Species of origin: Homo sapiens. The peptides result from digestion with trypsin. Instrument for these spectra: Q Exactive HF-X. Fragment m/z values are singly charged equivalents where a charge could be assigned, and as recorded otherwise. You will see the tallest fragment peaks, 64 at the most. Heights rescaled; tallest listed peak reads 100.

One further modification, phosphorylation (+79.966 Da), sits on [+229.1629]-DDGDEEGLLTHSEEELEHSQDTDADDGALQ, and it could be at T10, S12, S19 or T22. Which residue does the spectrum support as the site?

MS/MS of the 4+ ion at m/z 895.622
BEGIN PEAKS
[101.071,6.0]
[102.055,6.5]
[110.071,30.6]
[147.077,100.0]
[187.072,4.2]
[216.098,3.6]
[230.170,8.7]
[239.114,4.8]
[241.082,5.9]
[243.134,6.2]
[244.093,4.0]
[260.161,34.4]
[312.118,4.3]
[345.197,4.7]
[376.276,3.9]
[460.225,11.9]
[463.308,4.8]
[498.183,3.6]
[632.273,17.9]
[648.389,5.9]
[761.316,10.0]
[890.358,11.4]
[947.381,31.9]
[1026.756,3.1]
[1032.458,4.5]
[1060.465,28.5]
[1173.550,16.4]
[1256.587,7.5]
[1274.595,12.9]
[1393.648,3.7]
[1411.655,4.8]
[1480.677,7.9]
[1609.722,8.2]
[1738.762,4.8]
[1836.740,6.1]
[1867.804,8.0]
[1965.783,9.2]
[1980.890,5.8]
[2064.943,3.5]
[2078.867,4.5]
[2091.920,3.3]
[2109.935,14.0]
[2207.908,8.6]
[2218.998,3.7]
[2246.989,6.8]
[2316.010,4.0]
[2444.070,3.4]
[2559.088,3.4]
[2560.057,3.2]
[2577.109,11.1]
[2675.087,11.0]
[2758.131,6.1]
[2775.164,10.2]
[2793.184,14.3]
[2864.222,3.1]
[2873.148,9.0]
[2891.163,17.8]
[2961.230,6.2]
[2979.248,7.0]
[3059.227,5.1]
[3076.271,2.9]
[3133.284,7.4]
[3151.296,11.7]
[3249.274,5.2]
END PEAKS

S12 is the site: [+229.1629]-DDGDEEGLLTHS[+79.9663]EEELEHSQDTDADDGALQ. b10 at 1274.595 and b11 at 1411.655: consistent with S12, not with T10. When tested against b14 at 1836.740, b15 at 1965.783 and b16 at 2078.867, the placement at S12 holds and the placement at S19 does not. Agreement with b14 at 1836.740, b15 at 1965.783 and b21 at 2675.087 is found for S12 but not for T22.

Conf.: very high
Assignments:
y1	147.077
y2	260.161
b7	947.381
immonium H	110.071
b8	1060.465
b4	632.273
b23	2891.163
b9	1173.550
b23-H3PO4	2793.184
b17-H3PO4	2109.935
b10	1274.595
b2	460.225
b27-H3PO4	3151.296
b6	890.358
b21-H3PO4	2577.109
b21	2675.087
b5	761.316
b15	1965.783
b23-H2O	2873.148
tag ion	230.170
b17	2207.908
b13-H3PO4	1609.722
b15-H3PO4	1867.804
b12-H3PO4	1480.677
b10-H2O	1256.587
b25-H3PO4	2979.248
b18-H3PO4	2246.989
immonium E	102.055
y2-NH3	243.134
b14	1836.740
b22-H2O	2758.131
immonium Q	101.071
b16-H3PO4	1980.890
b27	3249.274
b25-H2O	3059.227
b14-H3PO4	1738.762
internal-TH	239.114
b11	1411.655
b1	345.197
b16	2078.867
internal-EG	187.072
internal-QD	244.093
b11-H2O	1393.648
internal-SQ	216.098
b20	2560.057
b24-H3PO4	2864.222